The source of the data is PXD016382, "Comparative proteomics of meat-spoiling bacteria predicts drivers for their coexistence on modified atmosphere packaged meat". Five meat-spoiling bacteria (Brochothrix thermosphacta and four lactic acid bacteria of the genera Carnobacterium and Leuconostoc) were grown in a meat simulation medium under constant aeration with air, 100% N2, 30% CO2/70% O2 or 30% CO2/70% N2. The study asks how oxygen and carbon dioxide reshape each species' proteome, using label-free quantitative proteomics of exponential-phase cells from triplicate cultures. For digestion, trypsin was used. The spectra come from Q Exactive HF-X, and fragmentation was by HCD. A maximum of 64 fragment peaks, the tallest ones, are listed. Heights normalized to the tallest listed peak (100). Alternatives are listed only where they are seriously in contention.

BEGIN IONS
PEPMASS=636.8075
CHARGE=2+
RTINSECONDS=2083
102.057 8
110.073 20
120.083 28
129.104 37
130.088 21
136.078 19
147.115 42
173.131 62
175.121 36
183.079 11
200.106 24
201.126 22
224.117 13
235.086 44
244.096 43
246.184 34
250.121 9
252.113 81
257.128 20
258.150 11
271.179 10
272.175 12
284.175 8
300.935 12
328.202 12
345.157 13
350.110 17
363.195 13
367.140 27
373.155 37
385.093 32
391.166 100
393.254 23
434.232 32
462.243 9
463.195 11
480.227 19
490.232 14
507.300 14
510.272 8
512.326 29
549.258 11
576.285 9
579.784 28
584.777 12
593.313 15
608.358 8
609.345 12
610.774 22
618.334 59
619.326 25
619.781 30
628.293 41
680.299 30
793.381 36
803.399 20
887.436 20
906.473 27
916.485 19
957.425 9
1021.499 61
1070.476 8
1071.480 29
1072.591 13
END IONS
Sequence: NHDLIMDASEK [near certain]
Formula: C52H85N15O20S; Precursor mass error: +14.8 ppm; Intensity explained: 41%; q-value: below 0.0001; Source protein: Transcription-repair-coupling factor (mfd, A0AAW8R9C1); Location: 249-259; Organism: Carnobacterium divergens; Observed mass: 1271.600 Da; Stretches of unproven order: S9-E10
Ions assigned:
b2	252.113
y9	1021.499
b2-NH3	235.086
y1	147.115
precursor-NH3(2+)	628.293
y1-H2O	129.104
y7	793.381
y4	434.232
y6	680.299
y10(2+)	579.784
y8	906.473
b3	367.140
y1-NH3	130.088
H immonium	110.073
b4	480.227
b3-NH3	350.110
b5	593.313
y3	363.195
a2	224.117
y5	549.258
y2-H2O	258.150
b4-NH3	463.195
b5-NH3	576.285
E immonium	102.057